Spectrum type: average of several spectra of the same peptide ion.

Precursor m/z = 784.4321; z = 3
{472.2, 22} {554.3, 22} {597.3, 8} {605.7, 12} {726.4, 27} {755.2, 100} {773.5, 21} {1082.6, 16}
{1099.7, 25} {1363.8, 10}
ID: [Acetyl]-SVIETATVPLAQQQAN[Deamidated]ALLNVK 30%; else [Acetyl]-SVIETATVPLAQQQANALLN[Deamidated]VK 30%
The fragments leave the site open.
Explained peaks (top candidate): y11-NH3++ or y11-H2O++ at 605.7, b7-H2O at 726.4, y14++ or b14++ at 755.2, y10-NH3 at 1082.6, y10 at 1099.7

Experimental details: Sample organism: Escherichia coli. Note that fragmentation was by HCD. The fragment scans are low resolution (about ±0.5 m/z).